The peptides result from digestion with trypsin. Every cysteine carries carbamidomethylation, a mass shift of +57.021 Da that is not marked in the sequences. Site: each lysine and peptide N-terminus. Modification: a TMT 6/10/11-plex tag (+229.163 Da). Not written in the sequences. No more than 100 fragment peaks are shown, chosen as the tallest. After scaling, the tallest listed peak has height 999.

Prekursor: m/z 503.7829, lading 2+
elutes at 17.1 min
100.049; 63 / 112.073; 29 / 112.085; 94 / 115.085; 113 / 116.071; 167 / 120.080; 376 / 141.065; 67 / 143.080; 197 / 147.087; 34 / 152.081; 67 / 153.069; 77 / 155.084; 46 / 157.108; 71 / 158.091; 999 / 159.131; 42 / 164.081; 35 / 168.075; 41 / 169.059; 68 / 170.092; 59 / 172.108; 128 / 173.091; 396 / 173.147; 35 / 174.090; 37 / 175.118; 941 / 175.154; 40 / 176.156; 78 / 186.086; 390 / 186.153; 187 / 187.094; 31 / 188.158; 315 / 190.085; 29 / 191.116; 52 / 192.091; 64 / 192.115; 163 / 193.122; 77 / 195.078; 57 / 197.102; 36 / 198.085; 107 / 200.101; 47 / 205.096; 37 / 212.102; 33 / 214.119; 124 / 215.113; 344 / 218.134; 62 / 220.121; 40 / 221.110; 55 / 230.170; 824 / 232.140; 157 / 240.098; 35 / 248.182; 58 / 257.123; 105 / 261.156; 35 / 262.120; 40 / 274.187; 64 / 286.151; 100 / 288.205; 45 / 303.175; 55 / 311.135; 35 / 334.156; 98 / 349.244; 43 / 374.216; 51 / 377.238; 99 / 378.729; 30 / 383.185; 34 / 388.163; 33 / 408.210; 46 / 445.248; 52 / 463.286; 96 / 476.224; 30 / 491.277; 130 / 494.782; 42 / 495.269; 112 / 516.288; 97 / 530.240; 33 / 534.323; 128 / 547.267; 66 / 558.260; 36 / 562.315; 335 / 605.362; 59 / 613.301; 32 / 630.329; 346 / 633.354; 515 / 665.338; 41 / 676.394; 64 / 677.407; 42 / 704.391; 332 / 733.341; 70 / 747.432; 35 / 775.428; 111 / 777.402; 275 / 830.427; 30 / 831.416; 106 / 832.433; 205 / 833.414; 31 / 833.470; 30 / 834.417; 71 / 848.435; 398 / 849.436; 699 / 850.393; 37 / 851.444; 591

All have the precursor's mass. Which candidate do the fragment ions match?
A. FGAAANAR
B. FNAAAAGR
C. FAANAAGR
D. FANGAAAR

FNAAAAGR, listed as B.

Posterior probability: 99%
Peak assignments:
ion	m/z
imm. F	120.080
y1-H2O	157.108
y1-NH3	158.091
y1	175.118
int(AAG)	200.101
int(AAA)	214.119
y2-NH3	215.113
intact tag	230.170
y2	232.140
int(NAA)	257.123
y3-NH3	286.151
y3	303.175
a1	349.244
y4	374.216
b1	377.238
y5	445.248
a2	463.286
b2	491.277
p-H2O++	494.782
p-NH3++	495.269
y6	516.288
a3	534.323
b3	562.315
a4	605.362
y7-NH3	613.301
y7	630.329
b4	633.354
a5	676.394
b5	704.391
a6	747.432
b6	775.428